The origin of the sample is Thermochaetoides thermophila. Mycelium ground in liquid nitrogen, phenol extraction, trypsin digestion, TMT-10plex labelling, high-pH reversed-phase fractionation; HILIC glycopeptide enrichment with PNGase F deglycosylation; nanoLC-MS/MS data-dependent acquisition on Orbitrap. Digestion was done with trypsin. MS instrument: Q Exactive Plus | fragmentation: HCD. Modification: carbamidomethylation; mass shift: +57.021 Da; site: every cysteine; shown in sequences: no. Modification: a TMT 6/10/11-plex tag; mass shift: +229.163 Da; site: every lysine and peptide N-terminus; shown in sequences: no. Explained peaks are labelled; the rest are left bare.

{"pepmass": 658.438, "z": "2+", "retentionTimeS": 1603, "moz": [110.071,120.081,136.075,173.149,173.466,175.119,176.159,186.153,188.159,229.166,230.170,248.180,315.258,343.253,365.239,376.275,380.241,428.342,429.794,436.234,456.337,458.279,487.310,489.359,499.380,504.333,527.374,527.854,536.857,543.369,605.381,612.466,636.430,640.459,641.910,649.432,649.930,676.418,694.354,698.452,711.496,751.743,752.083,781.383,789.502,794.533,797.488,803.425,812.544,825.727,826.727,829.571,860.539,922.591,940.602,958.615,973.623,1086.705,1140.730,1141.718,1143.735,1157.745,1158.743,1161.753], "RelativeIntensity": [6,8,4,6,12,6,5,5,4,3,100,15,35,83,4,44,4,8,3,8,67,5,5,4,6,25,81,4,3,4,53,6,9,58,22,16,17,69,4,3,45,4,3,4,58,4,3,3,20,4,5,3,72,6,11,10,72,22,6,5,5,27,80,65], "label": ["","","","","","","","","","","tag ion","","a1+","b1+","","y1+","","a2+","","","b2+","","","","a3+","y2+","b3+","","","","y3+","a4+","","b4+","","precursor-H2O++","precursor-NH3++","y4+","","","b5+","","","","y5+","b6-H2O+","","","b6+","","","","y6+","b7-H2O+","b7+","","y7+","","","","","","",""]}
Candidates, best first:
#1 LLALATQK: 0.99
PTMs: only the fixed ones | Bonds covered: 7 of 7 | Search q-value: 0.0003 | Protein match: Transcription initiation factor TFIID subunit 10 (CTHT_0007610, G0RYR4) | Location: 97-104 | Organism: Chaetomium thermophilum | Observed mass: 1314.861 Da